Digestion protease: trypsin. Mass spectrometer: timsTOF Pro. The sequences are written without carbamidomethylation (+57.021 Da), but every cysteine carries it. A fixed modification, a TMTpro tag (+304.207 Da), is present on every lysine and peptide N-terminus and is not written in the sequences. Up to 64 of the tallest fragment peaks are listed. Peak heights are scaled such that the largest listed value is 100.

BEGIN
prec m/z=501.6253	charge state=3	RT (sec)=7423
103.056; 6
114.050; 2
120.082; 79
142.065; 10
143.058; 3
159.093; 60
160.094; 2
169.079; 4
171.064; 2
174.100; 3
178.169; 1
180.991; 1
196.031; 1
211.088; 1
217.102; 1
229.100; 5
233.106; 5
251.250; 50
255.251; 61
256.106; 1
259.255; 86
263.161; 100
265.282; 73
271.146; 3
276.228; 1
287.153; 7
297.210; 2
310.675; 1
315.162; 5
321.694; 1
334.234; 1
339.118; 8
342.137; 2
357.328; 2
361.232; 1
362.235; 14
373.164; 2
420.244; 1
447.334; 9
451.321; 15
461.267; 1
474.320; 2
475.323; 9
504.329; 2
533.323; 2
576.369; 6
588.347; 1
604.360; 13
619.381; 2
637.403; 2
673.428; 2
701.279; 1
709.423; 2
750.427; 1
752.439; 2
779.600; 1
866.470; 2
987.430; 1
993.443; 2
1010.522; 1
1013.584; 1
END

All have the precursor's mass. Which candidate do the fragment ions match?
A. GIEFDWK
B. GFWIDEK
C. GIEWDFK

It is A, GIEFDWK. The counts of b and y ions that match are 7 for A, 2 for B and 4 for C.

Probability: 90%
Ion assignments: 451.32 y(1) +K | 637.40 y(2) +W | 752.44 y(3) +D | 362.24 b(1) +G | 475.32 b(2) +I | 604.36 b(3) +E | 866.47 b(5) +FD | 1010.52 y(5)-H2O | 447.33 a(2) | 576.37 a(3) | 120.08 Imm-F | 159.09 Imm-W